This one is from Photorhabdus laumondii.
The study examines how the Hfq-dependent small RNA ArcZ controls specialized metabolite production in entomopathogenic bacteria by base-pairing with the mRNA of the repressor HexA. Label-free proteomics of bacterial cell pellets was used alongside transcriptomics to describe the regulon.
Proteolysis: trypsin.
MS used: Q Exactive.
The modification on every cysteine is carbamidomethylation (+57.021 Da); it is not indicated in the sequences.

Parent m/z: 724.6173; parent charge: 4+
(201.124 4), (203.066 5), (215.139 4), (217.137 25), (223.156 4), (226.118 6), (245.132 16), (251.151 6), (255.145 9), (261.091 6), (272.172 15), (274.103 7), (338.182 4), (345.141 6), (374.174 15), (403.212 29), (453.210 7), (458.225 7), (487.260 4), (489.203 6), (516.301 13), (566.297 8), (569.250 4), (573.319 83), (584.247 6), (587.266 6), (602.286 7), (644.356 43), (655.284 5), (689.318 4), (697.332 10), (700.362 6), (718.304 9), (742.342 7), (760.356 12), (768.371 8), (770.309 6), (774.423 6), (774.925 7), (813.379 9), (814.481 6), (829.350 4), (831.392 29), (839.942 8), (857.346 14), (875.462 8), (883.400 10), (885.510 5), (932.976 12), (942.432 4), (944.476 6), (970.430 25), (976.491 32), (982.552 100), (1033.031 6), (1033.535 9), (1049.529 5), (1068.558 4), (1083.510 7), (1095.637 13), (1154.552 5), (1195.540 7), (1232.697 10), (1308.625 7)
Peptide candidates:
  LMELDSAAISDAMDSLHIPAGLAGIMPR | 99%
Modified residues: none
Elemental formula: C124H207N33O40S3
Share of listed intensity explained: 77%
Backbone bonds with an ion: 20 of 27
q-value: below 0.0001
From protein: Putative 4-hydroxy-4-methyl-2-oxoglutarate aldolase (GPY51_18830, A0A6L9JRR3)
Protein positions: 13-40
Protein's organism: Photorhabdus laumondii
Residues whose order the peaks leave open: L1-M2, D14-L16, P19-L22, P27-R28
Marked peaks:
- internal IS, 201.124
- internal DS, 203.066
- a2, 217.137
- internal LH-CO, 223.156
- internal PAG, 226.118
- b2, 245.132
- internal LH, 251.151
- y2-NH3, 255.145
- internal ME, 261.091
- y2, 272.172
- internal DSA, 274.103
- internal SLH, 338.182
- internal DSAA, 345.141
- b3, 374.174
- y3, 403.212
- internal DSLH, 453.210
- b4, 487.260
- internal MELD, 489.203
- y4, 516.301
- y5, 573.319
- b5, 602.286
- y6, 644.356
- b6, 689.318
- b7-H2O, 742.342
- b7, 760.356
- y15^2+, 774.423
- y15^2+ iso1, 774.925
- b8-H2O, 813.379
- b8, 831.392
- y16^2+, 839.942
- y17^2+, 875.462
- y18^2+, 932.976
- b9, 944.476
- y19^2+, 976.491
- y10, 982.552
- y20^2+, 1033.031
- y20^2+ iso1, 1033.535
- y21^2+, 1068.558
- y11, 1095.637
- y12, 1232.697